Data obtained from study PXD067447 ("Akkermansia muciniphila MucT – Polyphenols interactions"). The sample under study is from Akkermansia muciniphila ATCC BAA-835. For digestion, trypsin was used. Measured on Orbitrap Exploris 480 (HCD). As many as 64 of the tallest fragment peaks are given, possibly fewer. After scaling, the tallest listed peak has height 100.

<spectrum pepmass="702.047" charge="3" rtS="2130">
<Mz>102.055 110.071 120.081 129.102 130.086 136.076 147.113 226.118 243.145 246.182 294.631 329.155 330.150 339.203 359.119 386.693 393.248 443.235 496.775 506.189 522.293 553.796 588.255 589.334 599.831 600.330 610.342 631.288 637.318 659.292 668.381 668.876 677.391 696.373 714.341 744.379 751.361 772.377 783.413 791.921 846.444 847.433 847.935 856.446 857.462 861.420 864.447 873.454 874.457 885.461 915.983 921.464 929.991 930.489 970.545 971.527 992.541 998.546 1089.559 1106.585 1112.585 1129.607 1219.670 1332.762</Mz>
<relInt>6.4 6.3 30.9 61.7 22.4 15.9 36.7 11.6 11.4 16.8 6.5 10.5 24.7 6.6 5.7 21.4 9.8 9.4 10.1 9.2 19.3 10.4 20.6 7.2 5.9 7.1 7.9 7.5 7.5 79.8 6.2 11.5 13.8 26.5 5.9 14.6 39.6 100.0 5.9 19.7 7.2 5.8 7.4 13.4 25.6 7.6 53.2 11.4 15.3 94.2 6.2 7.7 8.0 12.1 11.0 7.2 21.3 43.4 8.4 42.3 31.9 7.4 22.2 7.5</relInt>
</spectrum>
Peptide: RGDMQALLLNKINDEFVK
Certainty: high, 99%
Theoretical neutral mass: 2103.1147 Da
Backbone bonds with an ion: 14 of 17
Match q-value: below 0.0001
Neutral mass: 2103.119 Da
Residues whose order the peaks leave open: R1-D3, M4-Q5
Interpreted peaks: y1 147.113 | y2 246.182 | y3 393.248 | y4 522.293 | y5 637.318 | y6 751.361 | y7 864.447 | y8 992.541 | y8++ 496.775 | y9 1106.585 | y9++ 553.796 | y10 1219.670 | y10++ 610.342 | y11 1332.762 | b3 329.155 | b5 588.255 | b5++ 294.631 | b6 659.292 | b6++ 330.150 | b7 772.377 | b7++ 386.693 | b8 885.461 | b8++ 443.235 | b9 998.546 | b10 1112.585 | b12++ 677.391 | b14++ 791.921 | b15++ 856.446 | y1-H2O 129.102 | y1-NH3 130.086 | y7-H2O 846.444 | y9-NH3 1089.559 | b12-H2O++ 668.381 | b12-NH3++ 668.876 | b14-NH3++ 783.413 | b15-NH3++ 847.935 | b16-NH3++ 921.464 | a7 744.379 | a8 857.462 | a9 970.545 | precursor-NH3+++ 696.373 | int(NK) 243.145 | int(NDE) 359.119 | int(NDEF) 506.189 | imm E 102.055 | imm F 120.081